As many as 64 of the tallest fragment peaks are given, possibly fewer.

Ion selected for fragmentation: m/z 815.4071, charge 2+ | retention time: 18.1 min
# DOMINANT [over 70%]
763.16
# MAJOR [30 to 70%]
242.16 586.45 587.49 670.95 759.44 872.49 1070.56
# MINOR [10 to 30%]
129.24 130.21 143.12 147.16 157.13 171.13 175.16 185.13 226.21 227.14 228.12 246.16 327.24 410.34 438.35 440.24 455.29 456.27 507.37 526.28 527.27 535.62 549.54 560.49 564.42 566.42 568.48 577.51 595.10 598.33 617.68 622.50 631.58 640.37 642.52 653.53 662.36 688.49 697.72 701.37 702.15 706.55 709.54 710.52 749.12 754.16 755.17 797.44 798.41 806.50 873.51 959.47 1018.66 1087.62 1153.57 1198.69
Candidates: {"LAGIM[Carbamidomethyl]QSIHDTC[Carbamidomethyl]VK": "low, 50%", "[Carbamidomethyl]-LAGIMQSIHDTC[Carbamidomethyl]VK": "very low, 15%"}
The peaks do not settle the modification site.
Observed mass: 1628.800 Da
Identified fragments (best match): {"129.24": "y1-H2O", "147.16": "y1", "157.13": "a2", "185.13": "b2", "242.16": "b3", "246.16": "y2", "327.24": "a4", "507.37": "y4", "759.44": "y6", "806.50": "p-H2O++", "872.49": "y7", "873.51": "y7 M+1", "959.47": "y8", "1070.56": "y9-NH3", "1087.62": "y9"}

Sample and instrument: The material is from Exaiptasia diaphana. Recorded for this sample: material: host tissue fraction (symbionts removed). Enzyme: trypsin. Spectra were recorded on Orbitrap Fusion Lumos using HCD fragmentation. Fragment m/z values are accurate only to about 0.5.